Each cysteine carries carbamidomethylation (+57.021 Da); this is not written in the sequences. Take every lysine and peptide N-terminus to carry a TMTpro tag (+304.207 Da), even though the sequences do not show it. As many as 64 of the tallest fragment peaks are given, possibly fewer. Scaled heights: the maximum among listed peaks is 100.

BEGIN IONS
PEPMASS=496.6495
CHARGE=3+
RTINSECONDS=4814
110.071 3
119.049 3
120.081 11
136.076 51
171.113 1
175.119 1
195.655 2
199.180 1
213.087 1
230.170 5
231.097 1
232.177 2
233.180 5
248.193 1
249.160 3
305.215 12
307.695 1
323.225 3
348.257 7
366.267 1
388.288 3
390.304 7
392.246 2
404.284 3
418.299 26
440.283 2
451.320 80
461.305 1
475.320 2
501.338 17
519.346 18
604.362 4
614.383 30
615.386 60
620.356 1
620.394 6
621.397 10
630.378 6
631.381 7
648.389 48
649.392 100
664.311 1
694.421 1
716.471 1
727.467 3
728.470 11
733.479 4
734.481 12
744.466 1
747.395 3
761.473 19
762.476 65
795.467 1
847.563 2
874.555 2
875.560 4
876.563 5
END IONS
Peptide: ITELLYK (fairly confident); or LTEILYK (doubtful)
I/L variants: identical fragment masses.
Modified residues: only the fixed ones
Cleavages seen: 6 of 6
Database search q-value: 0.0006
Fragment matches (first sequence):
451.320 → y1
614.383 → y2
307.695 → y2++
727.467 → y3
418.299 → b1
519.346 → b2
648.389 → b3
761.473 → b4
874.555 → b5
501.338 → b2-H2O
630.378 → b3-H2O
390.304 → a1
620.394 → a3
733.479 → a4
744.466 → parent++
213.087 → internal TE-H2O
231.097 → internal TE
136.076 → Imm-Y
305.215 → whole tag

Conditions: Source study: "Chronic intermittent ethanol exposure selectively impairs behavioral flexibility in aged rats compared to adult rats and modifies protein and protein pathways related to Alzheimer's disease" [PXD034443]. The analysed material came from Rattus norvegicus. The digesting enzyme was trypsin. The instrument was Q Exactive HF.